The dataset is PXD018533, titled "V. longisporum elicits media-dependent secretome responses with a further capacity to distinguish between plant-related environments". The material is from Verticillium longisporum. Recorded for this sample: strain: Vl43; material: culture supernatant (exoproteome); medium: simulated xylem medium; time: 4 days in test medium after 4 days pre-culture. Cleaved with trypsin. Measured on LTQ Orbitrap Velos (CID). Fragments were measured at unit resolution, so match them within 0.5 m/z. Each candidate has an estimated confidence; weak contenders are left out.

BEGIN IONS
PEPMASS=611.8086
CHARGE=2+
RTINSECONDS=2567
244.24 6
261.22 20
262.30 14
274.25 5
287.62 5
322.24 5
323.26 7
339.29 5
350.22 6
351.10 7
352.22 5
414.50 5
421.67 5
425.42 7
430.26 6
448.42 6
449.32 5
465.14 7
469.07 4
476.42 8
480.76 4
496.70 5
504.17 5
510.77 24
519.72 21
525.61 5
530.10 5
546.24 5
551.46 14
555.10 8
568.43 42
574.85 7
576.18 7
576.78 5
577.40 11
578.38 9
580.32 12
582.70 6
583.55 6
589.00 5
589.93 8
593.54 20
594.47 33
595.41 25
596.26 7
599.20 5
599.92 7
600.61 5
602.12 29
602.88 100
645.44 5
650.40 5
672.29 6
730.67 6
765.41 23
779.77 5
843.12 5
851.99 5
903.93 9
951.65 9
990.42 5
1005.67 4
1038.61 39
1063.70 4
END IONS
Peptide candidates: {"IASWDVEGFAK": "firm"}
Elemental formula: C57H83N13O17
Matched intensity: 31%
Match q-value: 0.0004
Order not shown by the fragments: I1-A2, E7-F9, A10-K11
Matched peaks: a3 (244.24) | y9^2+ (519.72) | y5 (551.46) | p-18^2+ (602.88) | y6 (650.40) | y7 (765.41) | y8 (951.65) | b9 (1005.67) | y9 (1038.61)